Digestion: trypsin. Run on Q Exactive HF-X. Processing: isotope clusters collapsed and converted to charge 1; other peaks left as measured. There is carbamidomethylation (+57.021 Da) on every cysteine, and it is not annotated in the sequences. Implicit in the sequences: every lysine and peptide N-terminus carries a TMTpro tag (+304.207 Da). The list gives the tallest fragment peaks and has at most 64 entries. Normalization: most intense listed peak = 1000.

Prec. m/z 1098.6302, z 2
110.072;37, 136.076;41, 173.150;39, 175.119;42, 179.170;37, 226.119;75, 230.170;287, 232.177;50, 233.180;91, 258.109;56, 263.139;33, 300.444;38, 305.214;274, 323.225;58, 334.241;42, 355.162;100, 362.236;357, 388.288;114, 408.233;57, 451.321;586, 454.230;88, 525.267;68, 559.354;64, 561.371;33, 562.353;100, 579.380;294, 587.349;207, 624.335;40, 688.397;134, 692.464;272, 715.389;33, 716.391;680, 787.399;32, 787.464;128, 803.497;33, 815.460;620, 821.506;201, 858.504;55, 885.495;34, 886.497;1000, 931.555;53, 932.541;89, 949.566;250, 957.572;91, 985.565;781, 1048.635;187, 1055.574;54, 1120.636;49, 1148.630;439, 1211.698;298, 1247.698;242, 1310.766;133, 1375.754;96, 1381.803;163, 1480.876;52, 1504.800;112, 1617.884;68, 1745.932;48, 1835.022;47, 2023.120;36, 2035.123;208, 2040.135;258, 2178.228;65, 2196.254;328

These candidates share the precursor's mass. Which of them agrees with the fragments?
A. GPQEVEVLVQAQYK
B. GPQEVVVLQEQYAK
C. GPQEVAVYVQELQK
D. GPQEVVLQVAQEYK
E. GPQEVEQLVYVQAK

Candidate C, GPQEVAVYVQELQK.

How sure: 0.99
Matched peaks: {"imm. Y": 136.076, "PQ internal": 226.119, "QE internal": 258.109, "VY internal": 263.139, "whole tag": 305.214, "a1": 334.241, "PQE internal": 355.162, "b1": 362.236, "y1": 451.321, "PQEV internal": 454.230, "PQEVA internal": 525.267, "a3": 559.354, "y2-H2O": 561.371, "y2-NH3": 562.353, "y2": 579.380, "b3": 587.349, "PQEVAV internal": 624.335, "a4": 688.397, "y3": 692.464, "b4": 716.391, "a5": 787.464, "y4-H2O": 803.497, "b5": 815.460, "y4": 821.506, "a6": 858.504, "b6": 886.497, "y5-H2O": 931.555, "y5-NH3": 932.541, "y5": 949.566, "a7": 957.572, "b7": 985.565, "y6": 1048.635, "a8": 1120.636, "b8": 1148.630, "y7": 1211.698, "b9": 1247.698, "y8": 1310.766, "b10": 1375.754, "y9": 1381.803, "y10": 1480.876, "b11": 1504.800, "b12": 1617.884, "b13": 1745.932, "y13": 1835.022, "parent": 2196.254}